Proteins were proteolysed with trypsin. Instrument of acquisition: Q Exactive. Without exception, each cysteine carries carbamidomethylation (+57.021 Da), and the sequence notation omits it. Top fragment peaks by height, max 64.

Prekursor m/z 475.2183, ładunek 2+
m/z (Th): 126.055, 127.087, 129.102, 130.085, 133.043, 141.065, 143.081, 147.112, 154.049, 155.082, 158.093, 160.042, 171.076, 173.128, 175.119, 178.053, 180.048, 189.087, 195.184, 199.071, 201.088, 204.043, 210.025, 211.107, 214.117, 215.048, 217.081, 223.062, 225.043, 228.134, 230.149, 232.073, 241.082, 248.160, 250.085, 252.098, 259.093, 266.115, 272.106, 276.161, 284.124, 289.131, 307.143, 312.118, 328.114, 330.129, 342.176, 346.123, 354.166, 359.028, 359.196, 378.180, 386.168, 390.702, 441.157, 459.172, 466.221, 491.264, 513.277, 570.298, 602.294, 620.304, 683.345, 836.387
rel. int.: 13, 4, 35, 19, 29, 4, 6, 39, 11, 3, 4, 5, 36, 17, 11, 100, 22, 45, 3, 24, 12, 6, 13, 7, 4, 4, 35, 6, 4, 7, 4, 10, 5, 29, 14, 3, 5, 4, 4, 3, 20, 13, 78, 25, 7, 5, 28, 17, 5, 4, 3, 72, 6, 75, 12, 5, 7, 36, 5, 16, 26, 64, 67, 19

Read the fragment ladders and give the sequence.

Precursor m/z = 475.2183, charge = 2+, neutral mass = 948.422 Da.

Take water plus a proton (19.018) as the start and read the y series from the C-terminus:
y1 147.112: +128.094 = K
y2 307.143: +160.031 = C(+57.02)
y3 378.180: +71.037 = A
y4 491.264: +113.084 = L/I
y5 620.304: +129.040 = E
y7 836.387: +216.083 = a mass that would fit D + T, or E + S
Step from the last y ion to MH+: 113.04 = A with the terminal +42.01

b fragments, read from the N-terminus, starting with one proton (1.007):
b2 201.088: +200.081 = a mass that would fit A + E
b3 330.129: +129.041 = E
b4 459.172: +129.043 = E

Joining the ladders at b 201.088 and y 836.387: 87.04 = S

Assigned peptide (ac)-ASEELACK, theoretical mass 948.422 Da. Caveat: nothing in these steps tells L from I.

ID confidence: near certain
Fragment annotation: 129.10 -> y1-H2O | 130.09 -> y1-NH3 | 133.04 -> Imm-C(cam) | 147.11 -> y1 | 201.09 -> b2 | 289.13 -> y2-H2O | 307.14 -> y2 | 312.12 -> b3-H2O | 328.11 -> int SEE-H2O | 330.13 -> b3 | 346.12 -> int SEE | 378.18 -> y3 | 441.16 -> b4-H2O | 459.17 -> b4 | 491.26 -> y4 | 602.29 -> y5-H2O | 620.30 -> y5 | 836.39 -> y7